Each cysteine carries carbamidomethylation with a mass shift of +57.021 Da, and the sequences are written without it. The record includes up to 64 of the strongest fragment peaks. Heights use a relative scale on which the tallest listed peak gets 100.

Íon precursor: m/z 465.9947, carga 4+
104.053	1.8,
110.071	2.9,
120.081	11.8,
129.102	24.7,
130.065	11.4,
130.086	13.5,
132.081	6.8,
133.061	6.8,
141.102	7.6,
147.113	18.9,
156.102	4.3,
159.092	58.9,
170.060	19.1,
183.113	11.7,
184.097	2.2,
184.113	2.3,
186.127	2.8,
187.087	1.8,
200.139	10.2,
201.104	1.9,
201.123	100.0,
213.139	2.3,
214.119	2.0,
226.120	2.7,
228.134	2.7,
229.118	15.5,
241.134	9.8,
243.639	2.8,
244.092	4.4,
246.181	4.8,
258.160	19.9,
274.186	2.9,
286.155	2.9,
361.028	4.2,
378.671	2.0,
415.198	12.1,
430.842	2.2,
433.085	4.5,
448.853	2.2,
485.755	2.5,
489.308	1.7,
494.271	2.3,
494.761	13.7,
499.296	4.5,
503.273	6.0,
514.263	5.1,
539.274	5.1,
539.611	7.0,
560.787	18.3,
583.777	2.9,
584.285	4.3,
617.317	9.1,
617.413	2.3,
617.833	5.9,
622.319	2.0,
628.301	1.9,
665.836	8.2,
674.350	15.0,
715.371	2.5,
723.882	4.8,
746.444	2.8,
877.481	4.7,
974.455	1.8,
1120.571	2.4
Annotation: y1+ +K = 147.113; y2+ +V = 246.181; y4+ +DK = 489.308; y6+ +EK = 746.444; y7+ +M = 877.481; y8++ +Q = 503.273; y9+ +D = 1120.571; y9++ = 560.787; y11++ +NI = 674.350; y12++ +V = 723.882; b2+ +DL = 229.118; b3+ +W = 415.198; b4+ +V = 514.263; b5+ +N = 628.301; y1-H2O+ = 129.102; y1-NH3+ = 130.086; y8-H2O++ = 494.271; y8-NH3++ = 494.761; y11-NH3++ = 665.836; y12-NH3++ = 715.371; a2+ = 201.123; int(NI-CO) = 200.139; int(VN) = 214.119; int(NI) = 228.134; int(DQ) = 244.092; int(WV-CO) = 258.160; int(WV) = 286.155; imm(M) = 104.053; imm(W) = 159.092
Call: DLWVNIDQMEKDKVK
Confidence: very strong
Other possibilities: -
PTMs: none
Elemental formula: C82H133N21O26S
Monoisotopic mass: 1859.9451 Da
Error: +2.4 ppm
Share of listed intensity explained: 68%
Cleavages seen: 11 of 14
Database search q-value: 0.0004
Stretches of unproven order: D1-L2, E10-K11, D12-K13

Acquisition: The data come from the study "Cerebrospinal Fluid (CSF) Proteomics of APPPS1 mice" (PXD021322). Organism(s): Mus musculus. Sample details: material: cerebrospinal fluid; time: adult. Proteins were proteolysed with trypsin. Instrument: Q Exactive (fragmentation by HCD).